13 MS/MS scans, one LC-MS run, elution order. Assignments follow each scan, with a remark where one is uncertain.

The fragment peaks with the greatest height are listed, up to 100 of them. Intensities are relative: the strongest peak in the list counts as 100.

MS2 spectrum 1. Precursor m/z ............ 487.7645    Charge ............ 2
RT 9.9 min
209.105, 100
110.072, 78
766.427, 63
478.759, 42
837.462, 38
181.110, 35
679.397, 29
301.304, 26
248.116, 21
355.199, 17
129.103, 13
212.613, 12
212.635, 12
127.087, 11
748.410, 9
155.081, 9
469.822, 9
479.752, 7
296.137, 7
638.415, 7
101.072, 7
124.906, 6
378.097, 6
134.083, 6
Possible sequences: {"HASPARPPAA": 0.75}
Assignments:
355.199 y4+
679.397 y7+
766.427 y8+
837.462 y9+
209.105 b2+
296.137 b3+
748.410 y8-H2O+
181.110 a2+
478.759 precursor-H2O++
110.072 H immonium

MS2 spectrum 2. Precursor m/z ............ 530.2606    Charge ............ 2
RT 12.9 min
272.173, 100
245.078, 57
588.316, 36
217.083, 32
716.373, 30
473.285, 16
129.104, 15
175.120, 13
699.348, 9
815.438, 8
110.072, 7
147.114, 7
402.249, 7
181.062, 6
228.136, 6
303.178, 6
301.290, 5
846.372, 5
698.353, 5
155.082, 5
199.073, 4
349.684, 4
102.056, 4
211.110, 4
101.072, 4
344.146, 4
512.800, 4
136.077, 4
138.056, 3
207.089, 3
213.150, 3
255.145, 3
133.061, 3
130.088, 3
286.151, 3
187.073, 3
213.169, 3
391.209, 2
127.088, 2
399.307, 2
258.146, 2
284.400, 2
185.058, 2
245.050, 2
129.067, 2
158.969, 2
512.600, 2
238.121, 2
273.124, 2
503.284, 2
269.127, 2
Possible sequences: {"DEVQN[+0.9840]AVQR": 0.99}
Assignments:
175.120 y1+
303.178 y2+
402.249 y3+
473.285 y4+
588.316 y5+
716.373 y6+
815.438 y7+
245.078 b2+
344.146 b3+
286.151 y2-NH3+
699.348 y6-NH3+
217.083 a2+
187.073 int N[+0.9840]A
228.136 int VQ
101.072 Q immonium
102.056 E immonium

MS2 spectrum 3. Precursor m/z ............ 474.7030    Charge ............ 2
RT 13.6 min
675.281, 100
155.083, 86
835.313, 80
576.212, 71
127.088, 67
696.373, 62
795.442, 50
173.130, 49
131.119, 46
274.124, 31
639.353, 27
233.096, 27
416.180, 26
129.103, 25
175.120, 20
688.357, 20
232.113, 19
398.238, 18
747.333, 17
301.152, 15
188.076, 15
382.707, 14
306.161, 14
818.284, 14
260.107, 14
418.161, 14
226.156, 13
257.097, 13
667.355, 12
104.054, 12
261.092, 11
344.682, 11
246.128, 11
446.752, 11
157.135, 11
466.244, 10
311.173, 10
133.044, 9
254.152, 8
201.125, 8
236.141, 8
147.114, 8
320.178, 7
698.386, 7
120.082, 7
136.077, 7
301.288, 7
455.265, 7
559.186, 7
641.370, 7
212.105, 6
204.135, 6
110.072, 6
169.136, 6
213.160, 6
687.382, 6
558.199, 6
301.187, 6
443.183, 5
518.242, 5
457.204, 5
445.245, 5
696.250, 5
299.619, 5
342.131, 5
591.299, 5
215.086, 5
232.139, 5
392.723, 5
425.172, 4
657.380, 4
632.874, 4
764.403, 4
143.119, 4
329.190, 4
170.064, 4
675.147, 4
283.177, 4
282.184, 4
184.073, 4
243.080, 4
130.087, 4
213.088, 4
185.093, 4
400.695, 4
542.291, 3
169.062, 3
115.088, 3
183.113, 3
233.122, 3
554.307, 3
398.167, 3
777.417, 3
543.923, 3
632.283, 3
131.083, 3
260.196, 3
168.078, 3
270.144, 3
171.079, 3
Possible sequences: {"IC[+57.0215]VC[+57.0215]DN[-17.0265]GK": 0.75}
Assignments:
147.114 y1+
204.135 y2+
301.152 y3+
416.180 y4+
576.212 y5+
675.281 y6+
835.313 y7+
418.161 y7++
274.124 b2+
129.103 y1-H2O+
130.087 y1-NH3+
398.167 y4-H2O+
558.199 y5-H2O+
559.186 y5-NH3+
818.284 y7-NH3+
246.128 a2+
133.044 C(cam) immonium

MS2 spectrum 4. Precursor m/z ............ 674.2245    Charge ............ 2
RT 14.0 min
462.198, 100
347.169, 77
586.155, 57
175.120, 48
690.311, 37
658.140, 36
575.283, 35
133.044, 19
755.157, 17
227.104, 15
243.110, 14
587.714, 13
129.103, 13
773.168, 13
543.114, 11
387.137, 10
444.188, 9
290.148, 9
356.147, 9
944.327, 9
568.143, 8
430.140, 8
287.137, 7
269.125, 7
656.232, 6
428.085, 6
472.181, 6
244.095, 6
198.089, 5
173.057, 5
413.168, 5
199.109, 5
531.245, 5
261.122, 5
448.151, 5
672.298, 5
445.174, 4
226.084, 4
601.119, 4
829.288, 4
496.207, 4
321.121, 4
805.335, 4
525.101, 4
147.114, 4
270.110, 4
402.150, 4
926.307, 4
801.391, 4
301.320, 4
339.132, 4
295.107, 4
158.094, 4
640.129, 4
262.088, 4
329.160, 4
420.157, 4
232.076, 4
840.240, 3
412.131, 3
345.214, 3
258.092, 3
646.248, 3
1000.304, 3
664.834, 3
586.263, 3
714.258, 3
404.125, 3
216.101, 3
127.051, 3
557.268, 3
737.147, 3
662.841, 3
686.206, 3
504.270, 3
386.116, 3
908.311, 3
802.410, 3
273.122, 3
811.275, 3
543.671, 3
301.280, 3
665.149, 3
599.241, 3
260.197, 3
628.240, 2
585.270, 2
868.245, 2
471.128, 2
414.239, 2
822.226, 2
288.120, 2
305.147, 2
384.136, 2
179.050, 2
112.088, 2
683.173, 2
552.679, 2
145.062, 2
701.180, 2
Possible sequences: {"GDAC[+57.0215]DDDIDGDR + an aluminium ion in place of three protons (+23.958 Da) (site open)": 0.90}
Assignments:
175.120 y1+
290.148 y2+
347.169 y3+
462.198 y4+
575.283 y5+
690.311 y6+
805.335 y7+
944.327 y8+
552.679 y9++
173.057 b2+
244.095 b3+
404.125 b4+
543.114 b5+
658.140 b6+
773.168 b7+
158.094 y1-NH3+
273.122 y2-NH3+
329.160 y3-H2O+
444.188 y4-H2O+
445.174 y4-NH3+
557.268 y5-H2O+
672.298 y6-H2O+
926.307 y8-H2O+
543.671 y9-H2O++
226.084 b3-H2O+
386.116 b4-H2O+
525.101 b5-H2O+
640.129 b6-H2O+
755.157 b7-H2O+
868.245 b8-H2O+
145.062 a2+
216.101 a3+
232.076 int AC[+57.0215]
112.088 R-NH3 immonium
133.044 C(cam) immonium

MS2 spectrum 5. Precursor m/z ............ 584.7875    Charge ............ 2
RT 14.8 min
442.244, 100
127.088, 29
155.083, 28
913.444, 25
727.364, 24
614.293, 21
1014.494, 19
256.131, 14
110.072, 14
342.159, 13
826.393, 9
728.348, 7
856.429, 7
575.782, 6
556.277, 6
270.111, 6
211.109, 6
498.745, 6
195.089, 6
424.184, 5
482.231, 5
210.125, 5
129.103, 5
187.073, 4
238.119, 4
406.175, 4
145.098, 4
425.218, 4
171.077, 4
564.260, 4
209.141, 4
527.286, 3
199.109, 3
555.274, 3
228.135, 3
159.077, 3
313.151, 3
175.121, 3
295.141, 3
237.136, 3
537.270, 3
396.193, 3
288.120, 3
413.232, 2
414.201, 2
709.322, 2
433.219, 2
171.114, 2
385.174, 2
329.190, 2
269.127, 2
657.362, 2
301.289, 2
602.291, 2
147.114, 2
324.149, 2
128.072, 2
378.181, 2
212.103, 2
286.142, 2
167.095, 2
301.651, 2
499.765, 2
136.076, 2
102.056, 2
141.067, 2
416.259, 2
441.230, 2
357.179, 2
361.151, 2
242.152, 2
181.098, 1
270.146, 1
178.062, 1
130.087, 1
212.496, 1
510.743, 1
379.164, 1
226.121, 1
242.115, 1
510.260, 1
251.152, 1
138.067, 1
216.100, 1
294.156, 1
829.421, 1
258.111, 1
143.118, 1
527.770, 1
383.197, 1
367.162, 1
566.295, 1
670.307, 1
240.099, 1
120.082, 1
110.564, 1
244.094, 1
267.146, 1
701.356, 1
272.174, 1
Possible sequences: {"GPTGELGDP[+15.9949]GPR": 0.90}
Assignments:
175.121 y1+
272.174 y2+
329.190 y3+
442.244 y4+
614.293 y6+
856.429 y8+
913.444 y9+
1014.494 y10+
556.277 y11++
155.083 b2+
256.131 b3+
313.151 b4+
555.274 b6+
425.218 y4-NH3+
498.745 y10-H2O++
238.119 b3-H2O+
295.141 b4-H2O+
424.184 b5-H2O+
537.270 b6-H2O+
709.322 b8-H2O+
127.088 a2+
228.135 a3+
527.286 a6+
575.782 precursor-H2O++
141.067 int TG-H2O
143.118 int LG-CO
159.077 int TG
171.077 int P[+15.9949]G
171.114 int LG
181.098 int PT-H2O
187.073 int GE
199.109 int PT
270.111 int TGE-H2O
286.142 int LGD
288.120 int TGE
357.179 int GELG
385.174 int PTGE
102.056 E immonium

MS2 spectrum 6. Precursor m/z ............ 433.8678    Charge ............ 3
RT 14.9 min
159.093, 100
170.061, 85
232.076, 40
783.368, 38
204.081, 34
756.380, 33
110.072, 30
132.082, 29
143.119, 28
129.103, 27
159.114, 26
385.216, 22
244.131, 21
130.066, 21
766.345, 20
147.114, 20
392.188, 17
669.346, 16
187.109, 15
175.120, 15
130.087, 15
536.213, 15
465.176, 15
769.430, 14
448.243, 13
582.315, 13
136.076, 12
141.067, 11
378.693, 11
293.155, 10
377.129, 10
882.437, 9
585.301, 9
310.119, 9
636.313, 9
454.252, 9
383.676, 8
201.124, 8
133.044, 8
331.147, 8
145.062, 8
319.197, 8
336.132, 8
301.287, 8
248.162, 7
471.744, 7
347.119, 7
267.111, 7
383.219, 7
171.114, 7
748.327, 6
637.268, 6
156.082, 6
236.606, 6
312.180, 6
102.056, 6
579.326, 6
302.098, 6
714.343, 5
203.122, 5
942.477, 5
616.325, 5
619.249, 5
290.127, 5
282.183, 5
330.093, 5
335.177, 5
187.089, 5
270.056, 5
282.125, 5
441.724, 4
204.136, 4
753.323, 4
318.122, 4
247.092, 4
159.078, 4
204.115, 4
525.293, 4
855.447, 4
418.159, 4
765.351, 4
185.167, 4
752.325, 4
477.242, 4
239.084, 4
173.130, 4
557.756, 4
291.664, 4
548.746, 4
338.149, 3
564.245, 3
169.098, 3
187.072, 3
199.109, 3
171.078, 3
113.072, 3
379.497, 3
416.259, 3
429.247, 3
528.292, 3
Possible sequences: {"WC[+57.0215]AVS[-18.0106]EHEATK": 0.85}
Assignments:
147.114 y1+
248.162 y2+
319.197 y3+
448.243 y4+
585.301 y5+
293.155 y5++
714.343 y6+
783.368 y7+
392.188 y7++
882.437 y8+
441.724 y8++
477.242 y9++
347.119 b2+
418.159 b3+
129.103 y1-H2O+
130.087 y1-NH3+
765.351 y7-H2O+
766.345 y7-NH3+
383.676 y7-NH3++
548.746 y10-NH3++
318.122 int S[-18.0106]EH-H2O
331.147 int C[+57.0215]AV
336.132 int S[-18.0106]EH
338.149 int HEA
465.176 int S[-18.0106]EHE
102.056 E immonium
110.072 H immonium
133.044 C(cam) immonium
159.093 W immonium

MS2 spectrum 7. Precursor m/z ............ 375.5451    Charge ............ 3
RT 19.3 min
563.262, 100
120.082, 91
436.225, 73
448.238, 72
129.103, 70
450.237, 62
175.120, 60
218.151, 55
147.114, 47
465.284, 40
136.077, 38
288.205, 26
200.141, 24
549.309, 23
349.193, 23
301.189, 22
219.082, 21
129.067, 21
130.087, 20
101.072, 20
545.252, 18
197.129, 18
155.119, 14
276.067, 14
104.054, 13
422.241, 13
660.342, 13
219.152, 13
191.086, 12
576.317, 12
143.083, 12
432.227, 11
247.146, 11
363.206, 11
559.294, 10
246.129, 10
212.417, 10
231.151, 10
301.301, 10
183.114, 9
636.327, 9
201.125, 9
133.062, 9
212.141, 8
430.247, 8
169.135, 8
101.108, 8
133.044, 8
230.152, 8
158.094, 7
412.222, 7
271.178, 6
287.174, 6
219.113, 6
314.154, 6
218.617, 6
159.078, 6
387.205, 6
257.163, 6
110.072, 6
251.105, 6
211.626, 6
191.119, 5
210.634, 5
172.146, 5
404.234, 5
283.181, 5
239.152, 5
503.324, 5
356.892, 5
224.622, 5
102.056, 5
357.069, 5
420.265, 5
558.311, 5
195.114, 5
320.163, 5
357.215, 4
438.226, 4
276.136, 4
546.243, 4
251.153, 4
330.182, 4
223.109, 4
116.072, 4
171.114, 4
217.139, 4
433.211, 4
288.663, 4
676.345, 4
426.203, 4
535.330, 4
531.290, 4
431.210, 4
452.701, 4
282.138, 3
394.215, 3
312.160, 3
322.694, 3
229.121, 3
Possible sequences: {"KTAFQISMAK": 0.99}
Assignments:
147.114 y1+
218.151 y2+
349.193 y3+
436.225 y4+
218.617 y4++
549.309 y5+
448.238 y8++
230.152 b2+
301.189 b3+
576.317 b5+
288.663 b5++
129.103 y1-H2O+
130.087 y1-NH3+
200.141 y2-H2O+
201.125 y2-NH3+
660.342 y6-NH3+
330.182 y6-H2O++
212.141 b2-H2O+
283.181 b3-H2O+
430.247 b4-H2O+
558.311 b5-H2O+
559.294 b5-NH3+
101.108 a1+
320.163 int TAF
101.072 Q immonium
104.054 M immonium
120.082 F immonium

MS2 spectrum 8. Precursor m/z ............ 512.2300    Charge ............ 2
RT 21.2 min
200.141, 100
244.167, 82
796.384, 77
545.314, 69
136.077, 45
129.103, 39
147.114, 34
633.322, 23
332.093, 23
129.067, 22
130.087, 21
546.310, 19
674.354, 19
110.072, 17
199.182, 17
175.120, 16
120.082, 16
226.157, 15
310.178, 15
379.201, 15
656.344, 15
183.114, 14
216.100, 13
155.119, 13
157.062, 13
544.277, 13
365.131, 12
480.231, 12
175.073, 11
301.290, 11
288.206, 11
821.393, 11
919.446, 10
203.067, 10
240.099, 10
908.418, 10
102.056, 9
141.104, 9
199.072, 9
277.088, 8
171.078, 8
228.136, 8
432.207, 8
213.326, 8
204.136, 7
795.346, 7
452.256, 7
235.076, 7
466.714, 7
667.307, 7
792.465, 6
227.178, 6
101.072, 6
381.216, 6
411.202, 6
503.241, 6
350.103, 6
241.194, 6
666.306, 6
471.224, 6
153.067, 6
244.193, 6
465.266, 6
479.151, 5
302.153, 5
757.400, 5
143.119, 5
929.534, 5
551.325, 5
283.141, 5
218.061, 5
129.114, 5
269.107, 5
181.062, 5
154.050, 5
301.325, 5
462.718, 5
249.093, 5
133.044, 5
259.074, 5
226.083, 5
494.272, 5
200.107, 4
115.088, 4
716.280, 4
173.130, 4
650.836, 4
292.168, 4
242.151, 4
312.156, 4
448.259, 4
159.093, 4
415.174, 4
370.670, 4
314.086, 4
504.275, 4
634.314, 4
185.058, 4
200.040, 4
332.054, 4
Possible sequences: {"N[+0.9840]SM[+15.9949]EPGFPK": 0.99}
Assignments:
147.114 y1+
244.167 y2+
448.259 y4+
545.314 y5+
674.354 y6+
821.393 y7+
411.202 y7++
908.418 y8+
203.067 b2+
350.103 b3+
479.151 b4+
129.103 y1-H2O+
130.087 y1-NH3+
226.157 y2-H2O+
656.344 y6-H2O+
379.201 y7-CH4SO++
185.058 b2-H2O+
332.093 b3-H2O+
175.073 a2+
480.231 precursor-CH4SO++
302.153 int PGF
102.056 E immonium
120.082 F immonium

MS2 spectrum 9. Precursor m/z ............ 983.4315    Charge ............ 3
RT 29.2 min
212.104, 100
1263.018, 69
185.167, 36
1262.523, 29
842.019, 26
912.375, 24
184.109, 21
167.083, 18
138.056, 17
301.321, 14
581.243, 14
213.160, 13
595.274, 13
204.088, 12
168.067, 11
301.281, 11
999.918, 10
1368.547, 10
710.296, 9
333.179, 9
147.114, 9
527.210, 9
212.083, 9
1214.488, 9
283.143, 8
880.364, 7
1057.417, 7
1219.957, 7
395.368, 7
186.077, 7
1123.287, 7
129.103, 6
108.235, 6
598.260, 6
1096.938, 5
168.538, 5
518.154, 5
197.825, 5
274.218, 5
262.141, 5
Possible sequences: {"LVPNPGQEDADRDGVGDVC[+57.0215]Q[+0.9840]DDFDADK": 0.75}
Assignments:
147.114 y1+
262.141 y2+
333.179 y3+
595.274 y5+
710.296 y6+
999.918 y18++
1057.417 y19++
1214.488 y22++
1263.018 y23++
1368.547 y25++
213.160 b2+
129.103 y1-H2O+
185.167 a2+
283.143 int PGQ
527.210 int PGQED

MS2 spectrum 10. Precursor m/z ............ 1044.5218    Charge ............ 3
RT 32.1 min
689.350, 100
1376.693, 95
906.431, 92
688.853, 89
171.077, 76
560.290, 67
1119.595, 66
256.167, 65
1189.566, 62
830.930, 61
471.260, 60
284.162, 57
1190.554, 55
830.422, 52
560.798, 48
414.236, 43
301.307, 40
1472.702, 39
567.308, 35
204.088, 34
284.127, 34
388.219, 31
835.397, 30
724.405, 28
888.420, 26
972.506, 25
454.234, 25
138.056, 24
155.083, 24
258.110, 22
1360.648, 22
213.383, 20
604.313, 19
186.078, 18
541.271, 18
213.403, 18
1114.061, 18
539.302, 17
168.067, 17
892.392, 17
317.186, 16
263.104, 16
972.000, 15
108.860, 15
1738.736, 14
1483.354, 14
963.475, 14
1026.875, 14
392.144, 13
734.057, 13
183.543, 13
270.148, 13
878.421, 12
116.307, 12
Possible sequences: {"GPPGP[+15.9949]GEGGIAPGEP[+15.9949]GLP[+15.9949]GLP[+15.9949]GSP[+15.9949]GPQGPVGPP[+15.9949]GK": 0.15, "GPP[+15.9949]GPGEGGIAPGEP[+15.9949]GLP[+15.9949]GLP[+15.9949]GSP[+15.9949]GPQGPVGPP[+15.9949]GK": 0.15}
Assignments (first sequence):
317.186 y3+
414.236 y4+
471.260 y5+
724.405 y8+
1119.595 y12+
560.290 y12++
1376.693 y15+
688.853 y15++
830.422 y18++
972.000 y21++
155.083 b2+
835.397 b10+
906.431 b11+
1189.566 b14+
1472.702 b17+
454.234 y5-NH3+
963.475 y21-NH3++
888.420 b11-H2O+
171.077 int GP[+15.9949]
258.110 int P[+15.9949]GS
284.127 int PGE
284.162 int P[+15.9949]GL
689.350 y15++ isotope
830.930 y18++ isotope
972.506 y21++ isotope

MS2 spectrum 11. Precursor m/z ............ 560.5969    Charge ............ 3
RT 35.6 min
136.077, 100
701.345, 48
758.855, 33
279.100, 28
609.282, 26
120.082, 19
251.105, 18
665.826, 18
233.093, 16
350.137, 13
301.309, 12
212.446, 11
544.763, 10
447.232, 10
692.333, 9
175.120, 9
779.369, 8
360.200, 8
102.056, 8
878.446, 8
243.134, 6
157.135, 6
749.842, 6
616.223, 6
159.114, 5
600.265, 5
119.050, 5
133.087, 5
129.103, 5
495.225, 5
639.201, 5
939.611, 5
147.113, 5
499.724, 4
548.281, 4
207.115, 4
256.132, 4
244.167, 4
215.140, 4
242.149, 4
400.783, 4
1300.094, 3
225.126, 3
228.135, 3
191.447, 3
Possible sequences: not identified

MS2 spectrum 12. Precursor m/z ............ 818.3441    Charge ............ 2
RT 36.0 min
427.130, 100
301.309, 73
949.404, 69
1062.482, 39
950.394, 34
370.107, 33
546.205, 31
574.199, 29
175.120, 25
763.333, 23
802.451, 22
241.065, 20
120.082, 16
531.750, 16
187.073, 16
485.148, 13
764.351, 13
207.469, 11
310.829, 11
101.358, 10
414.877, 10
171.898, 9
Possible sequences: {"C[+39.9949]PEGFLGEYC[+57.0215]QHR": 0.75}
Assignments:
175.120 y1+
763.333 y5+
949.404 y7+
1062.482 y8+
531.750 y8++
241.065 b2+
370.107 b3+
427.130 b4+
574.199 b5+
546.205 a5+
187.073 int EG
120.082 F immonium

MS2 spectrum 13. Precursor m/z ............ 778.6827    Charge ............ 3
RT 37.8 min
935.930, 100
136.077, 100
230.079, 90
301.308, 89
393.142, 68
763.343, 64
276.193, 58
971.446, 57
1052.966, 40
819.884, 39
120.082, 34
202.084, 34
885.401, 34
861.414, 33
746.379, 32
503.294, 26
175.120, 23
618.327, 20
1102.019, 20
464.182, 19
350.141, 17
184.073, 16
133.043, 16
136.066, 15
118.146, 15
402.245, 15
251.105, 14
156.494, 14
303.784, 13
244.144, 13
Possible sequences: {"NDYATMLPDSTEIDQDTINR and a sodium ion in place of a proton (+21.982 Da), position not fixed by the fragments": 0.90}
Assignments:
175.120 y1+
402.245 y3+
503.294 y4+
618.327 y5+
746.379 y6+
861.414 y7+
763.343 y13++
819.884 y14++
885.401 y15++
935.930 y16++
971.446 y17++
1052.966 y18++
230.079 b2+
393.142 b3+
464.182 b4+
202.084 a2+
136.077 Y immonium

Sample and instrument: Sample: Homo sapiens. Sample details: material: explant culture medium; clinical group: normal (Collins grade 0-1); treatment: mechanical injury + TNF-alpha/IL-6/sIL-6R; dose: 60% strain impact; 25 ng/mL TNF-alpha + 50 ng/mL IL-6 + 250 ng/mL sIL-6R; time: pooled medium days 3-21; medium: low-glucose phenol red-free DMEM. Proteins were proteolysed with trypsin. Mass spectrometer Q Exactive HF-X, fragmentation HCD.